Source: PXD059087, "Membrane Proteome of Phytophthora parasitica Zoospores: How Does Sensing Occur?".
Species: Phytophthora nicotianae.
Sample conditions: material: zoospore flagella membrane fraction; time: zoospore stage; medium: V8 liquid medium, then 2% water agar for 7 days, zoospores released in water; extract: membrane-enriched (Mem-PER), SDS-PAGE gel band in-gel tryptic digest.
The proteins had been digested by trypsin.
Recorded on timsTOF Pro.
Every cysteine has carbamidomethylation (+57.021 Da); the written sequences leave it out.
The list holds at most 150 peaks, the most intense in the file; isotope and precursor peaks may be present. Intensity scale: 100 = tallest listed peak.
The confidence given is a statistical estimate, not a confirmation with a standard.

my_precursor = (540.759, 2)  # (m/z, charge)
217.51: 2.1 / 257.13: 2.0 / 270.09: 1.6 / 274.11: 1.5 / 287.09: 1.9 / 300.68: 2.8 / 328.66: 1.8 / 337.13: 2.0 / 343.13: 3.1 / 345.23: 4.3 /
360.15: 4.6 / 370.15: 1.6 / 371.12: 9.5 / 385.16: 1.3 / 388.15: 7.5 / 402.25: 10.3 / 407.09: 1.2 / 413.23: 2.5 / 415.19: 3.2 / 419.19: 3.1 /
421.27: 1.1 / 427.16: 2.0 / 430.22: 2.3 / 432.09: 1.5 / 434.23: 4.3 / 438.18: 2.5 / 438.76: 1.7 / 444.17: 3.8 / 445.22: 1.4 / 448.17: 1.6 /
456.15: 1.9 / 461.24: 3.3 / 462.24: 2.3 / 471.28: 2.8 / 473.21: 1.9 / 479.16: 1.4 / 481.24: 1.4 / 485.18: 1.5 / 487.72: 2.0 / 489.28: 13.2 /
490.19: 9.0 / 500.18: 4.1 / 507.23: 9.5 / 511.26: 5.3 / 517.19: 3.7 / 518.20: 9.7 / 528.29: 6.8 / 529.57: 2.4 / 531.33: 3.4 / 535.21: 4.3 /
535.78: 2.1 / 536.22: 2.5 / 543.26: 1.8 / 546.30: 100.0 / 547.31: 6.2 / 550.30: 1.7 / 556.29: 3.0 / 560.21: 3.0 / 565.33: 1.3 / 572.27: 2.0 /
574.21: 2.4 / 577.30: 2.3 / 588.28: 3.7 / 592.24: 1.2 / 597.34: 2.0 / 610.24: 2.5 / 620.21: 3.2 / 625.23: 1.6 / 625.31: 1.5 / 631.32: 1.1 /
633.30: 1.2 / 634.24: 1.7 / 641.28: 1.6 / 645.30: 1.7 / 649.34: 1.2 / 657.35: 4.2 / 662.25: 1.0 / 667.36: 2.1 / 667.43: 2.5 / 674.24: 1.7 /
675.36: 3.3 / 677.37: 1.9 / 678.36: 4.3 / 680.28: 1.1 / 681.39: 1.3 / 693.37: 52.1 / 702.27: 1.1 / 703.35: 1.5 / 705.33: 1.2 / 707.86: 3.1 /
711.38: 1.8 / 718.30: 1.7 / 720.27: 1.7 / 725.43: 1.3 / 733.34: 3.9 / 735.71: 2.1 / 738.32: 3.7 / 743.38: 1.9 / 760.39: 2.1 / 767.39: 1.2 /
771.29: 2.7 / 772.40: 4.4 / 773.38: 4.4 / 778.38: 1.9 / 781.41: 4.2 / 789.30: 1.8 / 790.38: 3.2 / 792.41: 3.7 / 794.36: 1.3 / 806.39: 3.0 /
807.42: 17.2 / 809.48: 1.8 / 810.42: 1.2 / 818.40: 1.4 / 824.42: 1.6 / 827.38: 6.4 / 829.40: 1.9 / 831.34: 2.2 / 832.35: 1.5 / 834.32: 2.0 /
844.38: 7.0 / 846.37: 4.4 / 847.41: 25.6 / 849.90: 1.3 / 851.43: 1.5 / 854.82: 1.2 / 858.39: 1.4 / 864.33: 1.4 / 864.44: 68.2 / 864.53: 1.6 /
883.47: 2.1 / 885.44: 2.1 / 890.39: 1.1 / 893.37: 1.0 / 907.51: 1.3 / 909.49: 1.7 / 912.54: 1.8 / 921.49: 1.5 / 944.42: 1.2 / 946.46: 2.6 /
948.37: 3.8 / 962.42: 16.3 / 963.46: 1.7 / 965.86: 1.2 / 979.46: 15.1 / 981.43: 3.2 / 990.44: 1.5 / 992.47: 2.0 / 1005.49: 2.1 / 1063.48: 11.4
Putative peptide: TDGNFGSGLGR [0.99]
Modifications: none
Elemental formula: C44H69N15O17
Calculated monoisotopic mass: 1079.4996 Da
Bonds covered: 7 of 10
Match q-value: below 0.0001
Observed mass: 1079.503 Da
Residues the ladder does not order: G8-R11
Fragment assignments: b3 = 274.11, a4 = 360.15, b4-NH3 = 371.12, b4 = 388.15, y4 = 402.25, y5-H2O = 471.28, y10-H2O²⁺ = 481.24, y5 = 489.28, b5-NH3 = 518.20, y6-H2O = 528.29, y6 = 546.30, y6 iso1 = 547.31, b6 = 592.24, b7-NH3 = 662.25, y7-H2O = 675.36, y7 = 693.37, y8-NH3 = 790.38, y8 = 807.42, y9-NH3 = 847.41, y9 = 864.44, y10-NH3 = 962.42, y10 = 979.46